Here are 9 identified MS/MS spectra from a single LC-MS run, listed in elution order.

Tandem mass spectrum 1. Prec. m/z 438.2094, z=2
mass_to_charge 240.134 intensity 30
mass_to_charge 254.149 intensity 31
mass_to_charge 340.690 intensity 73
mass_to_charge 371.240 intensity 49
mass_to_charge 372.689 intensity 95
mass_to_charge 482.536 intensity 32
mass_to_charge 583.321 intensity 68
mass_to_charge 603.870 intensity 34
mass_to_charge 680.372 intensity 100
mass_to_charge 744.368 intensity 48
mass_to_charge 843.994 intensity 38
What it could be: {"MPEM(ox)PVR": 0.90}
Formula: C36H62N10O11S2; Explained intensity: 73%; Bond coverage: 2 of 6
Fragment matches: 680.372 y6-CH4SO, 372.689 y6++, 340.690 y6-CH4SO++, 583.321 y5-CH4SO, 371.240 y3, 744.368 y6

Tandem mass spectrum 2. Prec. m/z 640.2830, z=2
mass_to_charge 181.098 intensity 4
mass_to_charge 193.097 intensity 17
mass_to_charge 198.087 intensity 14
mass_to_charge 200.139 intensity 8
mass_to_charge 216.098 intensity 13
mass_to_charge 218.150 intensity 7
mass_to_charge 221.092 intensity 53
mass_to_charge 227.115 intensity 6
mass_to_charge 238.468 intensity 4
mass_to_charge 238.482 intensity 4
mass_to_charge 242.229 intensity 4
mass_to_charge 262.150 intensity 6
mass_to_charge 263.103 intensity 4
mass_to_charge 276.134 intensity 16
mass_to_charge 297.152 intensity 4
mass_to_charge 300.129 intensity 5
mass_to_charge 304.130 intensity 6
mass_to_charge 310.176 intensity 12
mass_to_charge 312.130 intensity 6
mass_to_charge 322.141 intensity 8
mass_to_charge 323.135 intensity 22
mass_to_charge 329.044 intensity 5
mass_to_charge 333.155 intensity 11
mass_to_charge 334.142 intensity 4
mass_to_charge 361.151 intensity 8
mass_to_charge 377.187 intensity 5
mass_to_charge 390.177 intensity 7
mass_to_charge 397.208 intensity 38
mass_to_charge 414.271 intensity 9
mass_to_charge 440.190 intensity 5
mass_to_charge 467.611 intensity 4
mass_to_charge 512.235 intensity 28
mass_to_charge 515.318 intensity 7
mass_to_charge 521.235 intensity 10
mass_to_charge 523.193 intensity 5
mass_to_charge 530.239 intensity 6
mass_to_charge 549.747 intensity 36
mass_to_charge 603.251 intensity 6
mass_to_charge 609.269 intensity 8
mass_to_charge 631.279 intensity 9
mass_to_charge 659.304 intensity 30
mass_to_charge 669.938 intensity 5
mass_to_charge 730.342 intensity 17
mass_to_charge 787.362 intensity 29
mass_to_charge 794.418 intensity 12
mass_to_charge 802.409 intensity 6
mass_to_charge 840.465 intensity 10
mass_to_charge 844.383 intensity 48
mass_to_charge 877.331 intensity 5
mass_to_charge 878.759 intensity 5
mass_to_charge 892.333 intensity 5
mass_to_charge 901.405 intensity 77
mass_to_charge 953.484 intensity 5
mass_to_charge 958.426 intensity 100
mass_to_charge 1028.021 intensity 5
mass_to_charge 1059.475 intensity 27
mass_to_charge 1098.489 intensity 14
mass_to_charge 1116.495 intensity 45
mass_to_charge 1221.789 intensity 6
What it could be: {"YGTGGGGAFDSYK": 0.99}
Formula: C57H78N14O20; Explained intensity: 77%; Bond coverage: 11 of 12
Fragment matches: 958.426 y10, 901.405 y9, 221.092 b2, 844.383 y8, 1116.495 y12, 397.208 y3, 549.747 y12-H2O++, 659.304 y5, 787.362 y7, 512.235 y4, 1059.475 y11, 193.097 a2, 730.342 y6, 276.134 int(GAF), 1098.489 y12-H2O, 198.087 int(GTG-H2O), 216.098 int(GTG), 310.176 y2, 333.155 int(GGAF), 521.235 y11-H2O++, 631.279 prec-H2O++, 361.151 b4-H2O, 322.141 b3, 603.251 b8-H2O, 530.239 y11++, 304.130 b3-H2O, 334.142 int(AFD), 263.103 int(FD)

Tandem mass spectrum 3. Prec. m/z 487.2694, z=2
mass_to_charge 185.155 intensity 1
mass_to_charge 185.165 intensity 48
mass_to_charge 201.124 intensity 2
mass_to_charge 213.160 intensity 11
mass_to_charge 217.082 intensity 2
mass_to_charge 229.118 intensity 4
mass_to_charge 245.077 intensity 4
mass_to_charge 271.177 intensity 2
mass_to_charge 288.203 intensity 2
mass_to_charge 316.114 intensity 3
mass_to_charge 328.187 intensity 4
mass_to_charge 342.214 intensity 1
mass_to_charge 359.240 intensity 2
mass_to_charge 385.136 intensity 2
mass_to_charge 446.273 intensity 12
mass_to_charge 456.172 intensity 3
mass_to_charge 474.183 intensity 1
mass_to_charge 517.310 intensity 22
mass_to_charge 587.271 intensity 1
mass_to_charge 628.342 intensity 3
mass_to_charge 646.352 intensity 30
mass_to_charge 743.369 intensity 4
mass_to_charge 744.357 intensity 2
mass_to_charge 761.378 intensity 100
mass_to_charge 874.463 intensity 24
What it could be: {"VLDEASALR": 0.99}
Formula: C41H72N12O15; Explained intensity: 97%; Bond coverage: 7 of 8
Fragment matches: 761.378 y7, 185.165 a2, 646.352 y6, 874.463 y8, 517.310 y5, 446.273 y4, 213.160 b2, 743.369 y7-H2O, 245.077 int(DE), 328.187 b3, 229.118 int(LD), 628.342 y6-H2O, 316.114 int(DEA), 271.177 y2-NH3, 359.240 y3, 201.124 int(LD-CO), 288.203 y2, 744.357 y7-NH3, 217.082 int(DE-CO), 342.214 y3-NH3

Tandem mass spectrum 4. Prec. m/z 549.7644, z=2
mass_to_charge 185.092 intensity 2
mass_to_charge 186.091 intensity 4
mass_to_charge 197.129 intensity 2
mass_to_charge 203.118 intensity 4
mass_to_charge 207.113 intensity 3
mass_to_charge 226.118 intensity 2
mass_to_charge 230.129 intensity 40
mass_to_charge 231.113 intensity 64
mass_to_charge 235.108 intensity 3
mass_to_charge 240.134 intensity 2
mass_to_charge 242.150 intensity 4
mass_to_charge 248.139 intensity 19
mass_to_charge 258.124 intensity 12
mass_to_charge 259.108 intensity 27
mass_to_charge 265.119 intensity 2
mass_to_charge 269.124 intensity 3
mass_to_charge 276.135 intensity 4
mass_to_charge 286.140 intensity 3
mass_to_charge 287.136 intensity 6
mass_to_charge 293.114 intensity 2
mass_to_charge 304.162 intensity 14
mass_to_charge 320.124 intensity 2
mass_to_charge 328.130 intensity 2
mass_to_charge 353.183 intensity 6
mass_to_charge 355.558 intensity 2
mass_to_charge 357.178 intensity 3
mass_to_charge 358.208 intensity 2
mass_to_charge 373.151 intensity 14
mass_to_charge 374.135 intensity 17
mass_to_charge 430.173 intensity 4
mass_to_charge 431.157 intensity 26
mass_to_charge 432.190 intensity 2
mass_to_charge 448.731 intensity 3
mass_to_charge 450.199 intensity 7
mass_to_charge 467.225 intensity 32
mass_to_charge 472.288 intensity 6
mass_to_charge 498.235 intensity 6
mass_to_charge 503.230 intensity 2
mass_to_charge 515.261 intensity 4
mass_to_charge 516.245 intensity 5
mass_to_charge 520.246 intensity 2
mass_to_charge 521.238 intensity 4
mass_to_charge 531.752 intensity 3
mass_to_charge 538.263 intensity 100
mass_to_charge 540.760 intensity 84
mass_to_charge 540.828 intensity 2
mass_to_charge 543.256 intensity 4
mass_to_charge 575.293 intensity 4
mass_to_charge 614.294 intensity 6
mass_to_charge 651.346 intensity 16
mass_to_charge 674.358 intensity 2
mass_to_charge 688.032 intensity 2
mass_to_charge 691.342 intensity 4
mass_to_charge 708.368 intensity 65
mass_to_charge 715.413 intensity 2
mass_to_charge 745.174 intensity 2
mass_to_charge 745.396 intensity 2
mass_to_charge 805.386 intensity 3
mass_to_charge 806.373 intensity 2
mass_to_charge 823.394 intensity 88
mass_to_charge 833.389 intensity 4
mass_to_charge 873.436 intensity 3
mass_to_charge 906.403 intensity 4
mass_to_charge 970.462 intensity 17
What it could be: {"QFDGLAYER": 0.99}
Formula: C49H71N13O16; Explained intensity: 76%; Bond coverage: 7 of 8
Fragment matches: 538.263 y4, 823.394 y7, 540.760 prec-H2O++, 708.368 y6, 467.225 y3, 259.108 b2-NH3, 431.157 b4-NH3, 248.139 a2, 374.135 b3-NH3, 970.462 y8, 651.346 y5, 373.151 b3-H2O, 304.162 y2, 258.124 b2-H2O, 450.199 y3-NH3, 287.136 y2-NH3, 614.294 b6-H2O, 906.403 b8-H2O, 430.173 b4-H2O, 543.256 b5-H2O, 276.135 b2, 242.150 int(GLA), 521.238 y4-NH3, 691.342 y6-NH3, 286.140 int(DGL), 805.386 y7-H2O, 357.178 int(DGLA), 207.113 int(AY-CO), 235.108 int(AY), 293.114 int(YE), 320.124 int(FDG), 806.373 y7-NH3, 265.119 int(YE-CO)

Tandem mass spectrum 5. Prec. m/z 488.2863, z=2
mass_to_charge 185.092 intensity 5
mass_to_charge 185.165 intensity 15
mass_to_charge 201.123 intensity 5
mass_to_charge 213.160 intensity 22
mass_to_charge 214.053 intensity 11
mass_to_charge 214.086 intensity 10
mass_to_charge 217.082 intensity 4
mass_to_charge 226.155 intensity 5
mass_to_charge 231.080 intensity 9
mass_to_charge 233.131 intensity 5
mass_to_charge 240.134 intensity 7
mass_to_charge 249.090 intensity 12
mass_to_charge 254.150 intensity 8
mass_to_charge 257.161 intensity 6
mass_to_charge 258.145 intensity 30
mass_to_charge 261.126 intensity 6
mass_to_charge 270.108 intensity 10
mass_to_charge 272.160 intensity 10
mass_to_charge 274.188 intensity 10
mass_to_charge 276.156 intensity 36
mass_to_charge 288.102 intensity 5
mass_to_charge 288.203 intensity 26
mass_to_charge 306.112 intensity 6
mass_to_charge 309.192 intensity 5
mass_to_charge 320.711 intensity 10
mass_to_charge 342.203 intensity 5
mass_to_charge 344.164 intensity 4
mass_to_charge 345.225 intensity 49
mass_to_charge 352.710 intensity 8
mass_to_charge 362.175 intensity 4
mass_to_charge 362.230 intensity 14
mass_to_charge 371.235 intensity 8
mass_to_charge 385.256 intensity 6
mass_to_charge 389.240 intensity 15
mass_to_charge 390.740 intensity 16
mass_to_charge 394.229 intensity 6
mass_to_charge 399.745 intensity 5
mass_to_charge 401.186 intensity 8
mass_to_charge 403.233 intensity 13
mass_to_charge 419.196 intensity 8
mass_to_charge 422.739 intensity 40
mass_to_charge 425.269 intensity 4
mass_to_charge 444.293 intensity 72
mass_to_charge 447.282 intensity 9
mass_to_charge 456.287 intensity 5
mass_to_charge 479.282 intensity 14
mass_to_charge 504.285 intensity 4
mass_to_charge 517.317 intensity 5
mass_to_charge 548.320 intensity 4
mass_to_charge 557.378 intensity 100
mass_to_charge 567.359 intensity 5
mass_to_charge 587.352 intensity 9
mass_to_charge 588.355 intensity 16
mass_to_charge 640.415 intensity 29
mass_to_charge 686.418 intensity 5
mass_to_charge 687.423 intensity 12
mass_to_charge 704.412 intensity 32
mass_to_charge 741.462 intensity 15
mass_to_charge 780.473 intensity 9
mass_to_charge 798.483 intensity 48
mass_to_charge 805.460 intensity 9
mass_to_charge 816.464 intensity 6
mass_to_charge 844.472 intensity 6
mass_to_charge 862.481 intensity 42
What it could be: {"LGTM(ox)LVAVR": 0.99}
Formula: C42H78N12O12S; Explained intensity: 68%; Bond coverage: 7 of 8
Fragment matches: 557.378 y5, 444.293 y4, 345.225 y3, 798.483 y8-CH4SO, 862.481 y8, 422.739 y8-H2O++, 704.412 y6, 640.415 y6-CH4SO, 213.160 int(LV), 741.462 y7-CH4SO, 185.165 int(LV-CO), 479.282 prec-H2O++, 403.233 y7++, 249.090 int(TM(ox)), 320.711 y6-CH4SO++, 274.188 y2, 272.160 b3, 231.080 int(TM(ox)-H2O), 805.460 y7, 371.235 y7-CH4SO++, 419.196 b4, 352.710 y6++, 254.150 b3-H2O, 401.186 b4-H2O, 844.472 y8-H2O, 306.112 int(GTM(ox)), 394.229 y7-H2O++, 257.161 y2-NH3, 261.126 int(M(ox)L), 288.102 int(GTM(ox)-H2O), 456.287 prec-CH4SO++, 233.131 int(M(ox)L-CO), 362.175 int(TM(ox)L), 344.164 int(TM(ox)L-H2O)

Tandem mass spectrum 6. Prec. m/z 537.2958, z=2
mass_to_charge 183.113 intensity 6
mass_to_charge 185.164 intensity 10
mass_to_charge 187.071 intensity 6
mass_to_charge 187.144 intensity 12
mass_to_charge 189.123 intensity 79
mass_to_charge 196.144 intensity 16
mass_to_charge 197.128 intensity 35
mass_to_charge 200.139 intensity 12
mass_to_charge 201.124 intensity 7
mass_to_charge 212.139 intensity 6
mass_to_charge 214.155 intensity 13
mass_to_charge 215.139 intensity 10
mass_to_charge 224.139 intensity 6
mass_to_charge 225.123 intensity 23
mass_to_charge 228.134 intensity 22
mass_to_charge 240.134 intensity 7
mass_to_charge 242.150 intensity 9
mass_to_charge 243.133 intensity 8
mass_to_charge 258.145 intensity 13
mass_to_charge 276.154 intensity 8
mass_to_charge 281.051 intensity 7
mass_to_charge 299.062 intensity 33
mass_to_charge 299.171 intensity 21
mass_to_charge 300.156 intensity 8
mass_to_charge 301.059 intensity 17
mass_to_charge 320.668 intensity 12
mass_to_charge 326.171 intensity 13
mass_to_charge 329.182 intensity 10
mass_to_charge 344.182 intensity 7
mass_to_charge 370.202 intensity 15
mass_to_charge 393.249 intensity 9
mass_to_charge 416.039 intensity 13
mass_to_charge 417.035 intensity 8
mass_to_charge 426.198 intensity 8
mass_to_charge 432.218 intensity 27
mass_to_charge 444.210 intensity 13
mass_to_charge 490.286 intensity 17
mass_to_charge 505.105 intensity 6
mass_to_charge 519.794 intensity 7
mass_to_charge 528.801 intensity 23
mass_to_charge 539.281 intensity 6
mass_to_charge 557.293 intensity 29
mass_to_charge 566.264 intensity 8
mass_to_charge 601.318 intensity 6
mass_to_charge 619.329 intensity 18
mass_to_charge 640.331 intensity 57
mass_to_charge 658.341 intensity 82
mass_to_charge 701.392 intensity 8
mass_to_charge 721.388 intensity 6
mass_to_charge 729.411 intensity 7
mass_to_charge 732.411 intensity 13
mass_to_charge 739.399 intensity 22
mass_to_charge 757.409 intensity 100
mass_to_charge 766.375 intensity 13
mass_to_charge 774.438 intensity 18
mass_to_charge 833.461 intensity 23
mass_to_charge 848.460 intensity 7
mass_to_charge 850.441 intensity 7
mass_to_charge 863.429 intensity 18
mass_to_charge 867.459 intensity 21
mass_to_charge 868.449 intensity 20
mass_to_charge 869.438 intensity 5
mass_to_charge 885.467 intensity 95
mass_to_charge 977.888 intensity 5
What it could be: {"KGEELTVQLG": 0.99}
Formula: C46H80N12O17; Explained intensity: 67%; Bond coverage: 5 of 9
Fragment matches: 757.409 b7, 885.467 b8, 658.341 b6, 189.123 y2, 640.331 b6-H2O, 197.128 int(LT-H2O), 557.293 b5, 225.123 int(EL-H2O), 228.134 int(VQ), 739.399 b7-H2O, 299.171 y3-H2O, 867.459 b8-H2O, 868.449 b8-NH3, 370.202 b7-H2O++, 214.155 int(QL-CO), 326.171 int(ELT-H2O), 444.210 b4, 320.668 b6-H2O++, 200.139 int(VQ-CO), 187.144 int(LT-CO), 329.182 int(TVQ), 215.139 int(LT), 242.150 int(QL), 300.156 y3-NH3, 243.133 int(EL), 426.198 b4-H2O, 344.182 int(ELT), 201.124 int(TV), 729.411 a7, 183.113 int(TV-H2O), 187.071 int(GE), 539.281 b5-H2O

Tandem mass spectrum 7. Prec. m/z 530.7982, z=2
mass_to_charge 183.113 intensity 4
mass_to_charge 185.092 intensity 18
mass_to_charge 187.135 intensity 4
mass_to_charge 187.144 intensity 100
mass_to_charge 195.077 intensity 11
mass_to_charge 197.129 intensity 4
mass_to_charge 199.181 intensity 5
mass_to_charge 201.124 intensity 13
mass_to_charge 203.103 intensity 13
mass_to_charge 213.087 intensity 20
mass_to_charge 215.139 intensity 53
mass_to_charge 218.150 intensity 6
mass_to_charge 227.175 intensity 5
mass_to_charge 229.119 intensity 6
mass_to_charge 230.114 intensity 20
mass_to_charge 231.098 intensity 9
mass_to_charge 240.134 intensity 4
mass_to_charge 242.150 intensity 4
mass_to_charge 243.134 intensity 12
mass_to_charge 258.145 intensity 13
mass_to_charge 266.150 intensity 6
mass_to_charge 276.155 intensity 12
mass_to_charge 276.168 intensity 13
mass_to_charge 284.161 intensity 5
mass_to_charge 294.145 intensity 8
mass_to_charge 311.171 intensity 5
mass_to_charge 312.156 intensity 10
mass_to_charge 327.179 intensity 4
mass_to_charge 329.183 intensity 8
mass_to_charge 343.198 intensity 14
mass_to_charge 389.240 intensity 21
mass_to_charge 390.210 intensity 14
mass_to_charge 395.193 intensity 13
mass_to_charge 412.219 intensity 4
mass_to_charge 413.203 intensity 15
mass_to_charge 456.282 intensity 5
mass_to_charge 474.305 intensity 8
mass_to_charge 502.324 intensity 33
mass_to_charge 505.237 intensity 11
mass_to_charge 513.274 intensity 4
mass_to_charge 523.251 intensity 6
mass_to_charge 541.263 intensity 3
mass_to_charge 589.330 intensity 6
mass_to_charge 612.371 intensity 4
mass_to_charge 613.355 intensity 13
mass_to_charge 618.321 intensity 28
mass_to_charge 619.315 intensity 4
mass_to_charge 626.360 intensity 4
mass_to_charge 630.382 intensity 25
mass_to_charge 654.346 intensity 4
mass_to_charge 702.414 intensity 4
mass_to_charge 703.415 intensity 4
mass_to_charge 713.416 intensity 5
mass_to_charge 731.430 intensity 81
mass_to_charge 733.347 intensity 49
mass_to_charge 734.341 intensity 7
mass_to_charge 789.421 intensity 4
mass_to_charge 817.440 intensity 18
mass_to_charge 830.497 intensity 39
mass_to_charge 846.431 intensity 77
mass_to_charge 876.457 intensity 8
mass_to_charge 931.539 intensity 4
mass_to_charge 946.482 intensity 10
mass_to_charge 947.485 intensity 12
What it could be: {"ETVTQLLEK": 0.99}
Formula: C46H81N11O17; Explained intensity: 37%; Bond coverage: 7 of 8
Fragment matches: 731.430 y6, 830.497 y7, 502.324 y4, 630.382 y5, 389.240 y3, 213.087 b2-H2O, 413.203 b4-H2O, 343.198 int(TQL), 613.355 y5-NH3, 258.145 y2-H2O, 203.103 a2, 276.155 y2, 312.156 b3-H2O, 231.098 b2, 329.183 int(VTQ), 456.282 int(TQLL), 311.171 int(VTQ-H2O), 713.416 y6-H2O, 654.346 b6-H2O, 931.539 y8, 612.371 y5-H2O, 541.263 b5-H2O
Likely co-fragmented peptide: IEDLDLSVR, charge 2, m/z 530.29; its peaks: 243.134 b2, 474.305 y4, 589.330 y5, 702.414 y6, 817.440 y7, 946.482 y8

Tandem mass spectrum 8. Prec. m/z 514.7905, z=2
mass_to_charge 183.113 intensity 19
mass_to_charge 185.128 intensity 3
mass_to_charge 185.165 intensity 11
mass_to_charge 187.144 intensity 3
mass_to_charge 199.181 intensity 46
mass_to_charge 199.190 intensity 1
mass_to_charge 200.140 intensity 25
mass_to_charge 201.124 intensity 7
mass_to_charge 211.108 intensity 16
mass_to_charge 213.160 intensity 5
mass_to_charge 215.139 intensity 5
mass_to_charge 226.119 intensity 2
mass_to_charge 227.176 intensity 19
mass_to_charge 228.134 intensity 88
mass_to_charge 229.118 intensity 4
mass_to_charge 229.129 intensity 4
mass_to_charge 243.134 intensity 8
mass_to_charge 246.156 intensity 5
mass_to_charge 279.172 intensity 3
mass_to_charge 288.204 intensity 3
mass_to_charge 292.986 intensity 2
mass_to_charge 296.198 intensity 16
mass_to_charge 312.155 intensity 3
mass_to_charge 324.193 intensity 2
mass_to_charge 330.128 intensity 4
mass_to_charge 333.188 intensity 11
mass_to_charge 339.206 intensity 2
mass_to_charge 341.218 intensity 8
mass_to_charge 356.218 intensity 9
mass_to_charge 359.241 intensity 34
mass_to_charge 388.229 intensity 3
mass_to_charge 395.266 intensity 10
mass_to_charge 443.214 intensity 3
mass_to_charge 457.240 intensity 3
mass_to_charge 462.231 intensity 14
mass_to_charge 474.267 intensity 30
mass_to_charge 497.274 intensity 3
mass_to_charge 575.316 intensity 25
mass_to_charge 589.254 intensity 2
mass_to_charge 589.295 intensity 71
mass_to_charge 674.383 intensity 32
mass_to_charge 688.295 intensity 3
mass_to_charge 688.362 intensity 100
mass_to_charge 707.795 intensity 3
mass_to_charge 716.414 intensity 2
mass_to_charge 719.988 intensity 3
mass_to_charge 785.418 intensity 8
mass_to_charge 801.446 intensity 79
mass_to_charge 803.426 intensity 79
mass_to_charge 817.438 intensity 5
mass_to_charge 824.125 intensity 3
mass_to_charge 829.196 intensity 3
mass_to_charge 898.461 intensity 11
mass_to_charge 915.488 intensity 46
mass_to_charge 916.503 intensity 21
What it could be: {"INIVDDLAR": 0.99}
Formula: C44H77N13O15; Explained intensity: 60%; Bond coverage: 7 of 8
Fragment matches: 688.362 y6, 228.134 b2, 801.446 y7, 589.295 y5, 915.488 y8, 359.241 y3, 474.267 y4, 200.140 a2, 211.108 b2-NH3, 898.461 y8-NH3, 185.165 int(IV-CO), 341.218 b3, 201.124 int(DL-CO), 213.160 int(IV), 246.156 y2, 330.128 int(VDD), 229.129 y2-NH3, 229.118 int(DL), 443.214 int(IVDD), 457.240 y4-NH3, 185.128 int(LA), 324.193 b3-NH3
Likely co-fragmented peptide: LLEVLESAR, charge 2, m/z 515.30; its peaks: 227.176 b2, 333.188 y3, 356.218 b3, 462.231 y4, 575.316 y5, 674.383 y6, 803.426 y7

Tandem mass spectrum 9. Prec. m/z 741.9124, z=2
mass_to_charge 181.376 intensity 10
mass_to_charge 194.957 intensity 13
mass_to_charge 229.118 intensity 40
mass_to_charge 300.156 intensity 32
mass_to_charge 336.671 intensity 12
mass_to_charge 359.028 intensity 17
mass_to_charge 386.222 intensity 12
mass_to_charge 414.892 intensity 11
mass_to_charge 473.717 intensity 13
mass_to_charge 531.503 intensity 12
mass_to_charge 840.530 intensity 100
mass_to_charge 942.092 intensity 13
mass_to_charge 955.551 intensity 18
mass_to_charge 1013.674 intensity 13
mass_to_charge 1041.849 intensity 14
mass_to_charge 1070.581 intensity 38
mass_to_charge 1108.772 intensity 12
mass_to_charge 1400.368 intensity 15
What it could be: {"IDALDDPAILTGLR": 0.90}
Formula: C65H111N17O22; Explained intensity: 58%; Bond coverage: 5 of 13
Fragment matches: 840.530 y8, 229.118 b2, 1070.581 y10, 300.156 b3, 955.551 y9

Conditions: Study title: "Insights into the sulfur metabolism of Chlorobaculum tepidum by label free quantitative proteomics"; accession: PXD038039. Sample species: Chlorobaculum tepidum TLS. Label-free proteomics of the green sulfur bacterium Chlorobaculum tepidum at different metabolic states: sulfur production (10 h), start (20 h) and end (40 h) of sulfur consumption after incubation. Whole cell lysates and purified extracellular sulfur globules were analysed. Sample details: material: extracellular sulfur globules; time: 20 hours post incubation. Digestion of the proteins employed trypsin. Spectra were acquired by HCD fragmentation.